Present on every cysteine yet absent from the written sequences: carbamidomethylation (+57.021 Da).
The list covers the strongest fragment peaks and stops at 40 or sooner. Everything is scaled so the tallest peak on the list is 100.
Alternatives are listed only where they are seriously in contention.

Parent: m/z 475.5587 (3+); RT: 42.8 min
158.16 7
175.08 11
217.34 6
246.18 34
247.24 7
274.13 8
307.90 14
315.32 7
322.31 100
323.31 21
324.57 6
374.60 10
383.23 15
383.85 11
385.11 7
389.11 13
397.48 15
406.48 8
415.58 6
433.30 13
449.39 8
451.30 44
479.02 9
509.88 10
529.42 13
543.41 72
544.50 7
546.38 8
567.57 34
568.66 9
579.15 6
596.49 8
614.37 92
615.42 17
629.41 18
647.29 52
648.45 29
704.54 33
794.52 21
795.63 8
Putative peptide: QYDRTFYEFR (99%)
Elemental formula: C66H89N17O19
Precursor error: +1.5 ppm
Share of listed intensity explained: 59%
Bonds covered: 6 of 9
Measured neutral mass: 1423.654 Da
Interpreted peaks:
322.31 → y_2
614.37 → y_4
543.41 → b_8-H2O²⁺
451.30 → y_3
567.57 → y_8²⁺
615.42 → y_4 iso1
397.48 → b_6-H2O²⁺
307.90 → y_4²⁺
389.11 → b_3-H2O
433.30 → y_3-H2O or y_9³⁺
175.08 → y_1
509.88 → y_7²⁺
479.02 → b_7-H2O²⁺
546.38 → b_4-NH3
274.13 → b_2-H2O
406.48 → b_6²⁺
596.49 → y_4-H2O
158.16 → y_1-NH3

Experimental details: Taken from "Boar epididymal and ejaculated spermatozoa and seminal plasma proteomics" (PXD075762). Species: Sus scrofa domesticus. Sample details: strain: Pietrain; material: epididymal spermatozoa; health: mature fertile; fraction: gel band 14; extract: SDS extraction, SDS-PAGE in-gel tryptic digest. Protein digestion was performed with trypsin. Fragmentation by CID; spectra measured on LTQ Orbitrap Velos. Expect fragment mass errors of up to 0.5 m/z.